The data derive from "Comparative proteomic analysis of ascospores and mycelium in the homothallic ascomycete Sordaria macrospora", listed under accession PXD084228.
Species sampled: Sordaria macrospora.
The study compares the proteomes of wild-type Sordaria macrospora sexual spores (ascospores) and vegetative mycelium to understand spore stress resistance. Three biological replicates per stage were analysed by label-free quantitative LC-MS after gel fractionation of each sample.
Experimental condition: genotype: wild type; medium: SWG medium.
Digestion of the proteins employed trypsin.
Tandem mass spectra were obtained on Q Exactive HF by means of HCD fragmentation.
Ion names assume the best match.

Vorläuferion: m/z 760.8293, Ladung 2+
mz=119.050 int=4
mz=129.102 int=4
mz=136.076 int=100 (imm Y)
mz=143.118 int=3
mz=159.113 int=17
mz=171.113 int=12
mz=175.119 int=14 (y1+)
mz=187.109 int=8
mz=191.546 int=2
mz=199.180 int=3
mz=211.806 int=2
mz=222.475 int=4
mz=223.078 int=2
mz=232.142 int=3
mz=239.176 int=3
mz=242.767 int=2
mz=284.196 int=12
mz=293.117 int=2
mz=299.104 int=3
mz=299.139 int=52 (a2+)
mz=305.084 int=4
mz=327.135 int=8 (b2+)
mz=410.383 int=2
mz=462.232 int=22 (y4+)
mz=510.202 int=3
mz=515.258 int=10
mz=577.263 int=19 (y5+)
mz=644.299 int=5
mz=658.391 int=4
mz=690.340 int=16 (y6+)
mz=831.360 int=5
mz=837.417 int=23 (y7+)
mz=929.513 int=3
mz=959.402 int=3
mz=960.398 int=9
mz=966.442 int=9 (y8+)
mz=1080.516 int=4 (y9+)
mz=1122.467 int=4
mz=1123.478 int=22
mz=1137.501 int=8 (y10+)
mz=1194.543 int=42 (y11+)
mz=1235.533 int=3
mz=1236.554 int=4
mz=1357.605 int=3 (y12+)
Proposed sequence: YYGGNEFIDASER
Posterior probability: 90%
Alternatives: -
PTMs: none
Molecular formula: C67H93N17O24
Theoretical neutral mass: 1519.6579 Da
Explained intensity: 66%
Protein match: Serine hydroxymethyltransferase (SMACR_07643, A0A8S8ZYD5)
Species: Sordaria macrospora
Stretches of unproven order: A10-E12